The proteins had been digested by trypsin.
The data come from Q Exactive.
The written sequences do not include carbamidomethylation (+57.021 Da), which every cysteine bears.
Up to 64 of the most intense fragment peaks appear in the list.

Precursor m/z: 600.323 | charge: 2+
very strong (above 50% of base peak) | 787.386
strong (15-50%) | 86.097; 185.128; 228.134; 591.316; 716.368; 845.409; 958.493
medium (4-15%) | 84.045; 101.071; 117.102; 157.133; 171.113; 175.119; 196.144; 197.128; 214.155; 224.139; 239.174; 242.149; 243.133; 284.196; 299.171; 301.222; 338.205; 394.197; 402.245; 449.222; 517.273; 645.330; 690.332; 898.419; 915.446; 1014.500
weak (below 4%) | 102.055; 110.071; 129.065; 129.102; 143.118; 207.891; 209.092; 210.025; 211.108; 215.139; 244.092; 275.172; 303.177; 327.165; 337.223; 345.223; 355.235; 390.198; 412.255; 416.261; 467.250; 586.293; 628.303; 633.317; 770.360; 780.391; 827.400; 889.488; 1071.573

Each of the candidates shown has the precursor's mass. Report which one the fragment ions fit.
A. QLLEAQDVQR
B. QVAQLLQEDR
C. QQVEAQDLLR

Option A: QLLEAQDVQR.

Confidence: 99%
Matched peaks:
y1: 175.119
y2: 303.177
y3: 402.245
y4: 517.273
y5: 645.330
y6: 716.368
y7: 845.409
y8: 958.493
y9: 1071.573
b2: 242.149
b3: 355.235
y5-17: 628.303
y7-18: 827.400
b2-18: 224.139
b3-18: 337.223
b3-17: 338.205
b4-17: 467.250
b7-18: 780.391
a1: 101.071
a2: 214.155
prec-18^2: 591.316
immonium E-18: 84.045
immonium L/I: 86.097
immonium E: 102.055